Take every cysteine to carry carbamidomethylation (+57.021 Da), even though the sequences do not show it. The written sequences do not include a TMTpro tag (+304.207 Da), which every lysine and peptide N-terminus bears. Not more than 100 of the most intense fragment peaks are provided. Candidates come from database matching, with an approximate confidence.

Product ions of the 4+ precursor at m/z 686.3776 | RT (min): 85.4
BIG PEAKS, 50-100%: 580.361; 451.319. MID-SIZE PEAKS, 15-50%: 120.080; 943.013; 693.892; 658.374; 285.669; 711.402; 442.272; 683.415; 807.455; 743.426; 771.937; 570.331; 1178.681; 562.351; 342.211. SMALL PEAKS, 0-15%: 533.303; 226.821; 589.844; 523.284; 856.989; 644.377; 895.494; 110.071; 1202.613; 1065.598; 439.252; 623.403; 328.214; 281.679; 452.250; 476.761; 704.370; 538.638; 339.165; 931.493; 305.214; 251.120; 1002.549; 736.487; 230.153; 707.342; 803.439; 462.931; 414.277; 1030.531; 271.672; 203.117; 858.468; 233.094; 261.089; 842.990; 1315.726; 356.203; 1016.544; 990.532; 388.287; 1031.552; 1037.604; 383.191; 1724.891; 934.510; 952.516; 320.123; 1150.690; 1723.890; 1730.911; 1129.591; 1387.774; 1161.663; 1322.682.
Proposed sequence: HQLPDGLLHAVGAVGDFMEK [secure]
Modified residues: only the fixed ones
Monoisotopic mass: 2741.4820 Da
Error: -0.3 ppm
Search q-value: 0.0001
Protein match: Dihydroflavonol-4-reductase (dfrA, Q6MRE5)
Position in protein: 255-274
Organism: Bdellovibrio bacteriovorus
Residues the ladder does not order: P4-D5, G15-D16
Fragment matches:
580.361  y2
451.319  y1
120.080  immonium F
943.013  b16(2+)
693.892  b10(2+)
658.374  b9(2+)
285.669  b2(2+)
711.402  y3
442.272  b1
683.415  b3
807.455  b13(2+)
743.426  b11(2+)
771.937  b12(2+)
570.331  b2
1178.681  b8
562.351  y2-H2O
342.211  b3(2+)
533.303  b7(2+)
589.844  b8(2+)
856.989  b14(2+)
895.494  b5
110.071  immonium H
1065.598  b7
439.252  b9(3+)
281.679  y2-H2O(2+)
476.761  b6(2+)
538.638  b13(3+)
305.214  cleaved tag
462.931  b10(3+)
414.277  a1
858.468  y4
233.094  internal ME-CO
261.089  internal ME
356.203  y3(2+)
1016.544  b17(2+)
1037.604  a7
383.191  internal LPDG
934.510  b6-H2O
952.516  b6
320.123  internal GDF
1150.690  a8
1129.591  y7
1161.663  b8-NH3

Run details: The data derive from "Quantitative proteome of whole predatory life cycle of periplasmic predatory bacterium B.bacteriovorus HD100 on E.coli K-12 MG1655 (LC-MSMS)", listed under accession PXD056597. Derived from Bdellovibrio bacteriovorus HD100. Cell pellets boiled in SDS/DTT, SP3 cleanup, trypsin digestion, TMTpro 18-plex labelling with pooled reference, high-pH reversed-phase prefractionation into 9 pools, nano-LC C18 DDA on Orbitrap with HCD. Conditions of this sample: strain: HD100 and K-12 MG1655; material: cell pellet; genotype: wild type; medium: Ca/HEPES buffer. The proteins had been digested by trypsin. Analysis was carried out on Orbitrap Fusion Lumos.